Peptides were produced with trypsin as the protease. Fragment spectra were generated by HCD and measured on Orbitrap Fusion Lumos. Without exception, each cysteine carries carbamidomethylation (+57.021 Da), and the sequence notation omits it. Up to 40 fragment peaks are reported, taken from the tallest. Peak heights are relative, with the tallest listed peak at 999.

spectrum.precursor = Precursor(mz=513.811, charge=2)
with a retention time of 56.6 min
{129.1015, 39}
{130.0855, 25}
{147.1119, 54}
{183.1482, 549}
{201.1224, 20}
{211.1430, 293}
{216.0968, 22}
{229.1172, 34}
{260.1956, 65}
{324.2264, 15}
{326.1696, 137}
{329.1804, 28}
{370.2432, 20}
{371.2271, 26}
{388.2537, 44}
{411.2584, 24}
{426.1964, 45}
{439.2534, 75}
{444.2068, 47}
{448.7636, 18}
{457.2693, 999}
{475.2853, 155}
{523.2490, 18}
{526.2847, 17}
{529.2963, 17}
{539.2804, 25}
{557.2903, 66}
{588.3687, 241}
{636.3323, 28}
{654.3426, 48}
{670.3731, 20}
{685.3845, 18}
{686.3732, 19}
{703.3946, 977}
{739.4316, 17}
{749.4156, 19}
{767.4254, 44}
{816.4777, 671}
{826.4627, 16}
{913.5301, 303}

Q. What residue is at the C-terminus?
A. K, that is, lysine.

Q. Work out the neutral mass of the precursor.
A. Using (m/z − 1.00728) × 2, the mass is 1025.607 Da.

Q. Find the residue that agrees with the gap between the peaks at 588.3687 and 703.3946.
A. The gap is 115.0259, which matches aspartate (D), residue mass 115.0269.

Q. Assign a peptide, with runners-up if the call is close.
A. {"LPIDLSQLK": "99%"}

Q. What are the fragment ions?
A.
* 457.27 = y8++
* 703.39 = y6
* 816.48 = y7
* 183.15 = a2
* 913.53 = y8
* 211.14 = b2
* 588.37 = y5
* 475.29 = y4
* 326.17 = internal PID
* 439.25 = b4
* 260.20 = y2
* 147.11 = y1
* 654.34 = internal PIDLSQ
* 444.21 = internal DLSQ
* 767.43 = b7
* 388.25 = y3
* 129.10 = y1-H2O
* 229.12 = internal ID
* 329.18 = internal LSQ
* 371.23 = y3-NH3
* 130.09 = y1-NH3
* 411.26 = a4
* 216.10 = internal SQ
* 201.12 = internal LS
* 370.24 = y3-H2O
* 686.37 = y6-NH3
* 749.42 = b7-H2O
* 685.38 = y6-H2O
* 526.28 = internal PIDLS
* 739.43 = a7
* 324.23 = b3